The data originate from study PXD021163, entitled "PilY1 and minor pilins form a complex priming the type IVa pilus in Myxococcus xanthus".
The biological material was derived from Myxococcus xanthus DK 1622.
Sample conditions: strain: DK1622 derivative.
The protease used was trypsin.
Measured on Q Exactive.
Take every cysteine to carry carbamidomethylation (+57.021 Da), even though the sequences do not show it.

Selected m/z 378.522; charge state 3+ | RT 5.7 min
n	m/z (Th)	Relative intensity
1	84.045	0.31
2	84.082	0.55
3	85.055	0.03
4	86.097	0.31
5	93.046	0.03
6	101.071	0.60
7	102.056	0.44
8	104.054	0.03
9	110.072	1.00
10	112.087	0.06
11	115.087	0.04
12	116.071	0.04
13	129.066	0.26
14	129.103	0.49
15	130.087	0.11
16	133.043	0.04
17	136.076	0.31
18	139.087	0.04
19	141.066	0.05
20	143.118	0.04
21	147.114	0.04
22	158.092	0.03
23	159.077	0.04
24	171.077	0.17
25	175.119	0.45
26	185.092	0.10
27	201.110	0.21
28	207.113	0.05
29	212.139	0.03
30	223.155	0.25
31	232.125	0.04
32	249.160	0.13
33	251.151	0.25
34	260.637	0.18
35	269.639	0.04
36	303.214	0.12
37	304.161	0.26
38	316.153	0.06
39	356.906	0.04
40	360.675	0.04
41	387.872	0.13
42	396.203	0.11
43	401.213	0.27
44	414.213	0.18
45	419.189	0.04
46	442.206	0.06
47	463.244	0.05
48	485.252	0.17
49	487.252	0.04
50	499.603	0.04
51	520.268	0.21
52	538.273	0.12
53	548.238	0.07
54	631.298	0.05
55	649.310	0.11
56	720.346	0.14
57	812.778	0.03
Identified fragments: y1 +R at 175.12, y2 +K at 303.21, y3 +C at 463.24, y3^2 at 232.13, y4 +G at 520.27, y4^2 at 260.64, y5 +E at 649.31, y6 +A at 720.35, y6^2 at 360.68, y7^2 +Y at 442.21, b2 +HL at 251.15, b3 +Y at 414.21, b4 +A at 485.25, y1-17 at 158.09, y5-18 at 631.30, y5-18^2 at 316.15, b3-18 at 396.20, a2 at 223.16, imm. E-18 at 84.05, imm. K-17 at 84.08, imm. L/I at 86.10, imm. E at 102.06, imm. H at 110.07, imm. R-17 at 112.09, imm. C(cam) at 133.04, imm. Y at 136.08
Rank 1: HLYAEGCKR
Probability correct: 0.99
Modifications: only the fixed ones | Theoretical neutral mass: 1132.5448 Da | Share of listed intensity explained: 60% | Bond coverage: 7 of 8 | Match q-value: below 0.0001 | From protein: Methylmalonate-semialdehyde dehydrogenase (mmsA, Q1DG19) | Position in protein: 240-248 | Neutral mass: 1132.544 Da | Stretches of unproven order: H1-L2